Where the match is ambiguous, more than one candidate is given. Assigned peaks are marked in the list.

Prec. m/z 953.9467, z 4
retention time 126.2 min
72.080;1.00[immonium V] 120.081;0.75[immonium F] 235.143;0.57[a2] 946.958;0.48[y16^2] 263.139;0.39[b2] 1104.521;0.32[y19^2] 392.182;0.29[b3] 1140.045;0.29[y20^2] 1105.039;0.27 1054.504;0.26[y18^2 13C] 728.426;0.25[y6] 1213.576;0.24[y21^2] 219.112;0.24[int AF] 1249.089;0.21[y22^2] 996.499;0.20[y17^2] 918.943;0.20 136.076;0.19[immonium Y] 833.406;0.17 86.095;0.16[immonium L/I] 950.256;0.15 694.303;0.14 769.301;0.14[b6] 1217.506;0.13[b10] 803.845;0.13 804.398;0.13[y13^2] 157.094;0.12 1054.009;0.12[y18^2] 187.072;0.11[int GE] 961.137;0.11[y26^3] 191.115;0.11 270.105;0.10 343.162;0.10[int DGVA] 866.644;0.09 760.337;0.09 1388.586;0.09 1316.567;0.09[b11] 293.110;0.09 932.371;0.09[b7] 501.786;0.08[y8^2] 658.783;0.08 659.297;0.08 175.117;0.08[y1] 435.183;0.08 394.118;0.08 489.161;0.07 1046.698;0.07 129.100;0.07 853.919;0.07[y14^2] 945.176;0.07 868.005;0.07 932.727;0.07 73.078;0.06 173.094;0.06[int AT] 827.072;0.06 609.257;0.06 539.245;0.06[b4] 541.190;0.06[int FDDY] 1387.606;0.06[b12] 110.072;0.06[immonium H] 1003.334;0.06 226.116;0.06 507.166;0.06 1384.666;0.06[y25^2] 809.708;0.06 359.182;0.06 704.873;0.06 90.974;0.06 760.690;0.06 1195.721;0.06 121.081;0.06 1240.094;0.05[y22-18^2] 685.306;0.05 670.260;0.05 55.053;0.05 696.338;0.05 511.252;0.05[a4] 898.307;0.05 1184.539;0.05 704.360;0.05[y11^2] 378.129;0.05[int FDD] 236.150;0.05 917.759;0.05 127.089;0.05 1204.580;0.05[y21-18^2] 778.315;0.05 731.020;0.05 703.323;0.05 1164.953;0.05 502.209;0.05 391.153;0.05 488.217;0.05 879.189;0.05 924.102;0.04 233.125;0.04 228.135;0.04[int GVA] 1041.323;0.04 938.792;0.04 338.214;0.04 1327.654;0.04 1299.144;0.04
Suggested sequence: VYEFDDYLDGVAFATDVGEVAEEEFHHPEITIR - high
Modifications: none
Precursor error: +1.2 ppm
Bond coverage: 20 of 32
Protein's organism: Haloferax mediterranei
Neutral mass: 3811.758 Da
Order not shown by the fragments: V1-Y2, D9-G10, G18-E19, A21-E22, E23-F25, P28-I32

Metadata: The sample was taken from Haloferax mediterranei ATCC 33500. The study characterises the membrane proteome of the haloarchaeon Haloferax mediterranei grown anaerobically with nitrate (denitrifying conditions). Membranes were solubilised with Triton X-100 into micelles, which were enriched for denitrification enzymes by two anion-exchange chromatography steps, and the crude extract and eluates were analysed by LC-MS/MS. Sample details: strain: R-4 (ATCC 33500); material: membrane fraction (detergent micelles); genotype: wild type; treatment: anaerobic with 50 mM nitrate (denitrifying); time: 6 days anaerobic incubation; medium: 20% salt water with 0.5% yeast extract; extract: Triton X-100 solubilised membrane proteins; method: reversed-phase peptide LC, positive ESI QTOF, Auto MS/MS. Proteolysis: trypsin. Precursor fragmentation: CID.